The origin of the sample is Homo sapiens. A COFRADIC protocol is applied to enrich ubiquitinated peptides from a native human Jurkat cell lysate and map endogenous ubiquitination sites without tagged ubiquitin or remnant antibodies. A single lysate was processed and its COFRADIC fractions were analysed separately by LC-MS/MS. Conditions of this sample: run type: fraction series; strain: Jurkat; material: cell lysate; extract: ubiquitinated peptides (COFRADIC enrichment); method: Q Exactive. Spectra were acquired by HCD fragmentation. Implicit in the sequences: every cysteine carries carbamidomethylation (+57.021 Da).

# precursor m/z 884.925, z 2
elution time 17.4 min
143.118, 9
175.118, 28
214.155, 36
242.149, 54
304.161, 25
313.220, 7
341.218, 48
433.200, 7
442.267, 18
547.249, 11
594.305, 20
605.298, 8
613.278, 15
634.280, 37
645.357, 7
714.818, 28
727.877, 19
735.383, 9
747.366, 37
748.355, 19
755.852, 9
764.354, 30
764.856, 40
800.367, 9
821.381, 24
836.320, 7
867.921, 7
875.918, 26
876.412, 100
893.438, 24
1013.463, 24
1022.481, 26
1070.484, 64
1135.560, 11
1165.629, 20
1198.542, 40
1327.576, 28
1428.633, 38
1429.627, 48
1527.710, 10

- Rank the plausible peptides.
  [+42.0106]-KAVTEQGHELSNEER, 99%

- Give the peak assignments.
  [(143.118, "a1"), (175.118, "y1"), (214.155, "a2"), (242.149, "b2"), (304.161, "y2"), (313.220, "a3"), (341.218, "b3"), (433.200, "y3"), (442.267, "b4"), (547.249, "y4"), (634.280, "y5"), (714.818, "y12 2+"), (747.366, "y6"), (755.852, "y13-NH3 2+"), (764.354, "y13 2+"), (764.856, "y13 2+ iso1"), (875.918, "precursor-H2O 2+"), (876.412, "y7"), (893.438, "b8"), (1013.463, "y8"), (1022.481, "b9"), (1070.484, "y9"), (1135.560, "b10"), (1198.542, "y10"), (1327.576, "y11"), (1428.633, "y12"), (1429.627, "y12 iso1"), (1527.710, "y13")]

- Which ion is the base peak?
  At m/z 876.412: y7, corresponding to the last 7 residues (ELSNEER), charge 1+.